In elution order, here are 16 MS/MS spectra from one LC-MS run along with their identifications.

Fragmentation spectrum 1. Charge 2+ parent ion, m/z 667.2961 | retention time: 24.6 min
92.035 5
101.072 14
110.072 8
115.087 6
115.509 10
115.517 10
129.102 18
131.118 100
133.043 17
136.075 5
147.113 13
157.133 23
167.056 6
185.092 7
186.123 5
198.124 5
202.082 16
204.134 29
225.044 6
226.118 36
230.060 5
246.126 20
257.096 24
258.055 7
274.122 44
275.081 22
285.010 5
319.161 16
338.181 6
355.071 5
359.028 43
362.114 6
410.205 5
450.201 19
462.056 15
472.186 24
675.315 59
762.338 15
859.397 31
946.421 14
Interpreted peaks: y6 (675.315), b2 (274.122), y8 (859.397), y2 (204.134), internal-PQMN[+0.9840] (472.186), a2 (246.126), y4 (450.201), y1-H2O (129.102), imm(C(cam)) (133.043), y3 (319.161), y7 (762.338), imm(Q) (101.072), y9 (946.421), y1 (147.113), internal-C[+57.0215]NS (362.114), internal-PSPQ (410.205), y2-H2O (186.123)
ID: LC[+57.0215]NSPSPQMN[+0.9840]GK 99%
Mods: carbamidomethylation on C2 and deamidation on N10
Calculated monoisotopic mass: 1332.5802 Da

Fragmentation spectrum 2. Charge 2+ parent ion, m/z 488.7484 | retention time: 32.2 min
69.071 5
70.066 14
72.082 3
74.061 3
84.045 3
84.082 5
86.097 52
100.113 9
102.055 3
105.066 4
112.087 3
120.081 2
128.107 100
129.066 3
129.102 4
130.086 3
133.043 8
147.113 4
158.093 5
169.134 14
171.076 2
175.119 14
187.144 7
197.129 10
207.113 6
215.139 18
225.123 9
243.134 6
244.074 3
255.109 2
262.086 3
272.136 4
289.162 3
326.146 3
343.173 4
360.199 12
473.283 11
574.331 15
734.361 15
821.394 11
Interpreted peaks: a1 (128.107), imm(L/I) (86.097), a2 (215.139), y5 (574.331), y6 (734.361), y1 (175.119), y3 (360.199), y7 (821.394), y4 (473.283), b2-H2O (225.123), imm(C(cam)) (133.043), b2 (243.134), y1-NH3 (158.093), y2-NH3 (272.136), y3-NH3 (343.173), imm(R-NH3) (112.087), internal-C[+57.0215]T-H2O (244.074), imm(T) (74.061), internal-C[+57.0215]T (262.086), y2 (289.162)
ID: [+42.0106]-ISC[+57.0215]TIANR 99%
Mods: acetylation on the N-terminus and carbamidomethylation on C3
Calculated monoisotopic mass: 975.4808 Da

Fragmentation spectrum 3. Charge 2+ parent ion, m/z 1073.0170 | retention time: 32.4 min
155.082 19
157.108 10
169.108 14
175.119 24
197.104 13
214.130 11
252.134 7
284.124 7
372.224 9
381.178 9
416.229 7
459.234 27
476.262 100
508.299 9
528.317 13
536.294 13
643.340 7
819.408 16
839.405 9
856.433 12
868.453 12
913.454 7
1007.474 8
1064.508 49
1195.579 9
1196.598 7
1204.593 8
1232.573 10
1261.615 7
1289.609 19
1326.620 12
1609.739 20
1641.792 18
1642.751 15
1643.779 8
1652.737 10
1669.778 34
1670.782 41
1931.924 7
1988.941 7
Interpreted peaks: y4 (476.262), p-NH3++ (1064.508), b18 M+1 (1670.782), b18 (1669.778), y4-NH3 (459.234), y1 (175.119), y16 (1609.739), internal-GP (155.082), b14 (1289.609), a18 (1641.792), b9 (819.408), b6 (536.294), b2-NH3 (197.104), y13 (1326.620), y8 (856.433), b2 (214.130), b18-NH3 (1652.737), y1-H2O (157.108), y12 (1195.579), a6 (508.299), internal-PPGE (381.178), y8-NH3 (839.405), b11 (1007.474), internal-GPP (252.134), y9 (913.454), y20 (1931.924), internal-PGE (284.124), a14 (1261.615), y21 (1988.941)
ID: RGPPGAPGEMGPQGPPGEPGFR 90%
Mods: none
Calculated monoisotopic mass: 2144.0222 Da

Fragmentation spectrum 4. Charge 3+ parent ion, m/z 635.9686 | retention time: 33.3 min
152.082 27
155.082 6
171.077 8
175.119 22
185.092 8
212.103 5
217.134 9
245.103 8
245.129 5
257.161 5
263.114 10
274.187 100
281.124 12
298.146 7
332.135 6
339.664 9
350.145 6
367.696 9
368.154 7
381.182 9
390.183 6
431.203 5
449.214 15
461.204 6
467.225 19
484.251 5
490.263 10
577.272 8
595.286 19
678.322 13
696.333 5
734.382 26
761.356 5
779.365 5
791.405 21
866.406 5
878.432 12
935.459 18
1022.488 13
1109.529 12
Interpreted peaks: y2 (274.187), a1 (152.082), y6 (734.382), y1 (175.119), y7 (791.405), b5 (595.286), b4 (467.225), y9 (935.459), b4-H2O (449.214), y10 (1022.488), b6-H2O (678.322), b2 (281.124), y11 (1109.529), y8 (878.432), y4 (490.263), b2-H2O (263.114), y6++ (367.696), b6-H2O++ (339.664), internal-PF-CO (217.134), b5-H2O (577.272), b5++ (298.146), b3 (368.154), internal-GP (155.082), b3-H2O (350.145), internal-PFTD (461.204), y2-NH3 (257.161), internal-PF (245.129), b6 (696.333), b7-H2O (779.365), y15-NH3++ (761.356)
ID: [+42.0106]-HTSVQTTSSGSGPFTDVR 99%
Mods: acetylation on the N-terminus
Calculated monoisotopic mass: 1904.8864 Da

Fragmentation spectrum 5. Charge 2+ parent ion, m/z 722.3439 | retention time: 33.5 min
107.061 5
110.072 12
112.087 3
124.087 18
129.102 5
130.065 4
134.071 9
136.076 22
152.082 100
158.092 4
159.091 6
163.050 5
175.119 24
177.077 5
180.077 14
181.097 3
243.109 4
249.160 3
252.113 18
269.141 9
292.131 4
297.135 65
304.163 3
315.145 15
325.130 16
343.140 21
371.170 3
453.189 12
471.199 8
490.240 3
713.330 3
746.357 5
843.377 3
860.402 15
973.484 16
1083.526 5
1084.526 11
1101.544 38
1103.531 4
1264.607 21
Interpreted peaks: a1 (152.082), y8 (1101.544), y1 (175.119), imm(Y) (136.076), y9 (1264.607), b2 (343.140), b2-H2O (325.130), y7 (973.484), y6 (860.402), a2 (315.145), b1 (180.077), imm(H) (110.072), b3-H2O (453.189), y8-NH3 (1084.526), b3 (471.199), imm(W) (159.091), y8-H2O (1083.526), y5 (746.357), internal-YQ (292.131), internal-NQ (243.109), y1-NH3 (158.092), y3 (490.240), y6-NH3 (843.377), p-H2O++ (713.330), y2 (304.163), internal-NQQ (371.170), imm(R-NH3) (112.087)
ID: [+42.0106]-HYQINQQWER 99%
Mods: acetylation on the N-terminus
Calculated monoisotopic mass: 1442.6691 Da

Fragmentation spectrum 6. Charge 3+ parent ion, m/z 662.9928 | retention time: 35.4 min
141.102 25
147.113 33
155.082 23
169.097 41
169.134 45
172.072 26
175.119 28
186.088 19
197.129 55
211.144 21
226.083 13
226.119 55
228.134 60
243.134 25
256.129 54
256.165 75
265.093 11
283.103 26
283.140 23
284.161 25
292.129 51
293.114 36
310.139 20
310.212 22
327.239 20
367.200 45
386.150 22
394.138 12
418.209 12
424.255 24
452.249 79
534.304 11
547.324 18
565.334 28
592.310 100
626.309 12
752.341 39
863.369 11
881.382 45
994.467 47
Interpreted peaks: y5 (592.310), b5 (452.249), a3 (228.134), internal-PQ (226.119), internal-PV (197.129), b3 (256.129), y8 (994.467), y7 (881.382), y3 (367.200), internal-PV-CO (169.134), b2 (169.097), y6 (752.341), y1 (147.113), b6 (565.334), internal-NG (172.072), internal-SPV (284.161), internal-IE (243.134), a2 (141.102), a5 (424.255), internal-PQG (283.140), internal-PVI (310.212), internal-C[+57.0215]PQ (386.150), internal-GQ (186.088), b6-H2O (547.324), y7-H2O (863.369)
ID: PASPVIENGQLEC[+57.0215]PQGYK 99%
Mods: carbamidomethylation on C13
Calculated monoisotopic mass: 1985.9517 Da

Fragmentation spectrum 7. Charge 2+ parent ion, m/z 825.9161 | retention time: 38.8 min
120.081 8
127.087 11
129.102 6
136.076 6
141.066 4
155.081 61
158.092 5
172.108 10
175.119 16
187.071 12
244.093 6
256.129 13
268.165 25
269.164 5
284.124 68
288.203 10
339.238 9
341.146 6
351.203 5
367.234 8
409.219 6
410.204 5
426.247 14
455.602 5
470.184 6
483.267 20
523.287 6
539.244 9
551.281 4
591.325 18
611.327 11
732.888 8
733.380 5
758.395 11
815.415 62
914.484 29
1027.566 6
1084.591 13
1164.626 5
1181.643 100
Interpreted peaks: y12 (1181.643), b3 (284.124), y8 (815.415), internal-PG (155.081), y9 (914.484), internal-PGL (268.165), y5 (483.267), y12++ (591.325), y1 (175.119), y4 (426.247), a3 (256.129), y11 (1084.591), b2 (187.071), y6 (611.327), y7 (758.395), internal-PG-CO (127.087), internal-PGLV (367.234), y15++ (732.888), imm(F) (120.081), y4-NH3 (409.219), b5 (470.184), b4 (341.146), y10 (1027.566), y1-NH3 (158.092), y12-NH3 (1164.626), internal-PGEPGL (551.281)
ID: GEPGEPGLVGFQGPPGR 99%
Mods: none
Calculated monoisotopic mass: 1649.8162 Da

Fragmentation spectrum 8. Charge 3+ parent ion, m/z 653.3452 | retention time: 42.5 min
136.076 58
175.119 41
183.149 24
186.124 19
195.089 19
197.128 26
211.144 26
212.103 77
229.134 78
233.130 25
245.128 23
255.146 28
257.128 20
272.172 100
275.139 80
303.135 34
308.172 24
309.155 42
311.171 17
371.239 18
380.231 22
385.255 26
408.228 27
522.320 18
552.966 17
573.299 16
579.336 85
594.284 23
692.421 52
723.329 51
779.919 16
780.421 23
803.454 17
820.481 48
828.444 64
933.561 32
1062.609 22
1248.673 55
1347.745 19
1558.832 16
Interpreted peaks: y2 (272.172), y5 (579.336), a2 (275.139), internal-PN (212.103), y15++ (828.444), imm(Y) (136.076), y11 (1248.673), y6 (692.421), y7 (820.481), internal-PPN (309.155), y1 (175.119), b2 (303.135), y8 (933.561), y2-NH3 (255.146), y3 (385.255), internal-IP (211.144), internal-IGH (308.172), internal-IP-CO (183.149), internal-PPNVGE (594.284), y14++ M+1 (780.421), y9 (1062.609), y12 (1347.745), internal-GH (195.089), y4 (522.320), y7-NH3 (803.454), internal-PNV (311.171), y14 (1558.832), y14++ (779.919)
ID: [+42.0106]-PYPPNVGEEIQIGHIPR 99%
Mods: acetylation on the N-terminus
Calculated monoisotopic mass: 1957.0058 Da

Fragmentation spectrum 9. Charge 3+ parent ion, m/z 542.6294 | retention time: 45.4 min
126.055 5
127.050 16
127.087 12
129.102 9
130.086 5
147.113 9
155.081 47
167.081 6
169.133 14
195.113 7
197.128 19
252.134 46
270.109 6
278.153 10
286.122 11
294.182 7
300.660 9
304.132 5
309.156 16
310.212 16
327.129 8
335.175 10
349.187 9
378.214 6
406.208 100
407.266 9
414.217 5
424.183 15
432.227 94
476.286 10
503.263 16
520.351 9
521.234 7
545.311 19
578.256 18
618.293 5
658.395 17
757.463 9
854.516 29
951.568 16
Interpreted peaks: internal-PGPPG (406.208), y4 (432.227), internal-PG (155.081), internal-PGP (252.134), y8 (854.516), internal-PV (197.128), y5 (545.311), b7 (578.256), y6 (658.395), y9 (951.568), internal-PVI (310.212), internal-PGPPGP (503.263), internal-GPPG (309.156), b5 (424.183), internal-PV-CO (169.133), internal-PG-CO (127.087), internal-PGM (286.122), y3 (335.175), y2 (278.153), y9++ (476.286), internal-PPVIL (520.351), y1-H2O (129.102), y1 (147.113), y7 (757.463), internal-PGPP (349.187), internal-PPVI (407.266), b4 (327.129), b6 (521.234), internal-PPV (294.182), internal-PP (195.113), b3 (270.109), y1-NH3 (130.086), y4-H2O (414.217)
ID: GDPGPPGPPPVILPGMK 99%
Mods: none
Calculated monoisotopic mass: 1624.8647 Da

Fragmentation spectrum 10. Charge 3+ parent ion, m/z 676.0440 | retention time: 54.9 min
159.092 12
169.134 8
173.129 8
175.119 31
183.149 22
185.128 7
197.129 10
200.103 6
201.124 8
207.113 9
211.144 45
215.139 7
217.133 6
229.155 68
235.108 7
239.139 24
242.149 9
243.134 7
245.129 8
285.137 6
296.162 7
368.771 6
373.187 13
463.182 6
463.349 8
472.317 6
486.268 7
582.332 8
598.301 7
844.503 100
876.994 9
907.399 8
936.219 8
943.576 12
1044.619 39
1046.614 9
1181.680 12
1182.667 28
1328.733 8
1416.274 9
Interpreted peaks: y7 (844.503), a2 (229.155), y9 (1044.619), y1 (175.119), b2-H2O (239.139), internal-PFQ (373.187), y10 (1181.680), y8 (943.576), internal-VP (197.129), internal-LQ (242.149), internal-PF (245.129), internal-VP-CO (169.134), internal-TV-CO (173.129), y10-H2O++ (582.332), y11 (1328.733), internal-TV (201.124), internal-LE-CO (215.139), internal-LE (243.134), internal-AL (185.128), internal-PFQL (486.268), internal-QA (200.103), internal-FH (285.137), internal-PF-CO (217.133), y4 (472.317)
ID: [+42.0106]-TLQALEFHTVPFQLLAR 90%
Mods: acetylation on the N-terminus
Calculated monoisotopic mass: 2025.1047 Da

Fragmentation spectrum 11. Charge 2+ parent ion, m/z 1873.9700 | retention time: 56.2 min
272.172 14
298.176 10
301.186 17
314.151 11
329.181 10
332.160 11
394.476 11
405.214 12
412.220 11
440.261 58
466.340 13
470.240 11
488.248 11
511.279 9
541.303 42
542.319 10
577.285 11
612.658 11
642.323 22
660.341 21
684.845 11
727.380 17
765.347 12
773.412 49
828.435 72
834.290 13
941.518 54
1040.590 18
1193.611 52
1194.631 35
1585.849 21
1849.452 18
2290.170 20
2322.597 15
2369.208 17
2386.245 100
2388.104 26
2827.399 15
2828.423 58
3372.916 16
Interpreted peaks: y21 (2386.245), y7 (828.435), y26 M+1 (2828.423), y4 (440.261), y8 (941.518), y21++ (1193.611), b8-H2O (773.412), y5 (541.303), y14 (1585.849), b7-H2O (660.341), y9 (1040.590), a4 (301.186), y6 (727.380), y21-NH3 (2369.208), y26 (2827.399), y2 (272.172), internal-TGVF (405.214), internal-SIP (298.176), b4 (329.181)
ID: ATGVFTTLQPGSSIPPYNTEVTETTIVITWTPAPR isolated at M+1 85%
Mods: none
Calculated monoisotopic mass: 3744.9251 Da

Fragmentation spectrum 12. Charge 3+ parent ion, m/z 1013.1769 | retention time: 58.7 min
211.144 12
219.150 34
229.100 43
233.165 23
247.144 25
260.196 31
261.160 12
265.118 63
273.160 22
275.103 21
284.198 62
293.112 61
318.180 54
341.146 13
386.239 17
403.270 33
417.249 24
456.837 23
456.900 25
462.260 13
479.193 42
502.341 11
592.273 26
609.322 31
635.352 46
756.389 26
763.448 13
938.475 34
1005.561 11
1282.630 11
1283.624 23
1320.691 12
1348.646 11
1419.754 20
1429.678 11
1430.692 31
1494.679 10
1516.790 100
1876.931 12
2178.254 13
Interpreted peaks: y13 (1516.790), a2 (265.118), b2 (293.112), y5++ (318.180), y5 (635.352), internal-PM (229.100), b3 (479.193), y16++ (938.475), b4 (592.273), b2-H2O (275.103), y12 (1419.754), y6 (763.448), internal-PL (211.144), y11 (1320.691), y8 (1005.561)
ID: [+42.0106]-SYWLSTTAPLPMMPVAEDEIKPYISR 90%
Mods: acetylation on the N-terminus
Calculated monoisotopic mass: 3036.4977 Da

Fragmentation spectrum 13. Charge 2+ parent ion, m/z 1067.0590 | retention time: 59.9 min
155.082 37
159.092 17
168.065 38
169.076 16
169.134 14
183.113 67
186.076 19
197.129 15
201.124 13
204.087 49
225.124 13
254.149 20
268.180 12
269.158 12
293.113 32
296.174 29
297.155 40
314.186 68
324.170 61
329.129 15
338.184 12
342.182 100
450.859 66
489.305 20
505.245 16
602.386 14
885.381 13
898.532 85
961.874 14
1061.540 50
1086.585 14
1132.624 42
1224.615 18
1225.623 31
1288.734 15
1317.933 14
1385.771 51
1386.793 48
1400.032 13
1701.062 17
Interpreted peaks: b2 (342.182), y8 (898.532), a2 (314.186), b2-H2O (324.170), y13 (1385.771), y10 (1132.624), internal-PAQ (297.155), internal-PG (155.082), internal-YE (293.113), y4 (489.305), internal-PGV (254.149), imm(W) (159.092), b3 (505.245), y12 (1288.734), y5 (602.386), b7-NH3 (885.381)
ID: [+42.0106]-LWYENPGVFSPAQLTQIK 90%
Mods: acetylation on the N-terminus
Calculated monoisotopic mass: 2132.0942 Da

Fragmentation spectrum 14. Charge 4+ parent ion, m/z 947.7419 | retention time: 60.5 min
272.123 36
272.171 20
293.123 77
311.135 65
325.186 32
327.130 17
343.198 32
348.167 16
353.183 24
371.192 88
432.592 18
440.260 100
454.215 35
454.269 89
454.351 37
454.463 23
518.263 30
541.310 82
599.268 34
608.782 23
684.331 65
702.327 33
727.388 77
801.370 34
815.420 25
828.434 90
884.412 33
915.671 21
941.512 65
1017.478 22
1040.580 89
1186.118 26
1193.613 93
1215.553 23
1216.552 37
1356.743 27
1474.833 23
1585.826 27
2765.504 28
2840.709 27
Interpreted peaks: y4 (440.260), y21++ (1193.613), y7 (828.434), y9 (1040.580), b4 (371.192), y5 (541.310), y6 (727.388), y8 (941.512), b3 (272.123), a4 (343.198), b5 (518.263), b8-H2O (815.420), b4-H2O (353.183), y2 (272.171)
ID: [+42.0106]-ATGVFTTLQPGSSIPPYNTEVTETTIVITWTPAPR 90%
Mods: acetylation on the N-terminus
Calculated monoisotopic mass: 3786.9356 Da

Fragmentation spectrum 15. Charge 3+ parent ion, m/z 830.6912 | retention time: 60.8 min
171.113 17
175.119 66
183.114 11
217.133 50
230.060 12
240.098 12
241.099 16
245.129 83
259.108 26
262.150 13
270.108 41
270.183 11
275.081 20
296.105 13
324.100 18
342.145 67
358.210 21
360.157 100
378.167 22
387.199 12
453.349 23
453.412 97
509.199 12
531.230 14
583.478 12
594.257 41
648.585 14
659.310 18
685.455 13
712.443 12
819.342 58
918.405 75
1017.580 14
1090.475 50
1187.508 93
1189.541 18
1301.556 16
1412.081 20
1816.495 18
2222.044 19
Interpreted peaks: b3-H2O (360.157), y10 (1187.508), y2-NH3 (245.129), y7 (918.405), y1 (175.119), y6 (819.342), y9 (1090.475), y10++ (594.257), internal-PGD (270.108), b2-H2O (259.108), b3 (378.167), internal-PFL (358.210), internal-C[+57.0215]N (275.081), internal-YC[+57.0215] (324.100), y5 (659.310), y11 (1301.556), y2 (262.150), internal-YC[+57.0215]-CO (296.105), b4 (509.199)
ID: [+42.0106]-FSTMPFLYC[+57.0215]NPGDVC[+57.0215]YYASR 99%
Mods: acetylation on the N-terminus, carbamidomethylation on C9 and carbamidomethylation on C15
Calculated monoisotopic mass: 2489.0490 Da

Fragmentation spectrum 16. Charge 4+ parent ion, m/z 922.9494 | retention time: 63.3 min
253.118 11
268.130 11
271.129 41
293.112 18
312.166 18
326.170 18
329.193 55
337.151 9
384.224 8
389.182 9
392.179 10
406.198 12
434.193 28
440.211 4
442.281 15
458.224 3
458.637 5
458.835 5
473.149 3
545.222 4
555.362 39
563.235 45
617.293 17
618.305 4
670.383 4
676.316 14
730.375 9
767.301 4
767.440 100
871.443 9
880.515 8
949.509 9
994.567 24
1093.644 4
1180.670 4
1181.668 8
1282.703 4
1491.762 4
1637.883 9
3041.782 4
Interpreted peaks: y7 (767.440), y3 (329.193), b4 (563.235), b2 (271.129), y5 (555.362), b3 (434.193), y9 (994.567), internal-EY (293.112), y3-NH3 (312.166), internal-DLP (326.170), internal-PQYLD (617.293), y4 (442.281), b5 (676.316), a3 (406.198), b2-H2O (253.118), internal-YLD (392.179), internal-PQY (389.182), y16 (1637.883), internal-PQYLDL (730.375), y7++ (384.224), b4-H2O (545.222), y10 (1093.644), internal-NIPD (440.211), y6 (670.383), y11 (1180.670), internal-PSTAT (458.224)
ID: [+42.0106]-VEYELSEEGDEPQYLDLPSTATSVNIPDLLPGR 90%
Mods: acetylation on the N-terminus
Calculated monoisotopic mass: 3687.7679 Da

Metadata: Taxon: Homo sapiens. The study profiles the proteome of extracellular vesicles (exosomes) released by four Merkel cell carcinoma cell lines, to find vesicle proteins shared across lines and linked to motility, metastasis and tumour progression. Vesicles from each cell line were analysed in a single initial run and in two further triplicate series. Enzyme: trypsin. Fragmentation = HCD.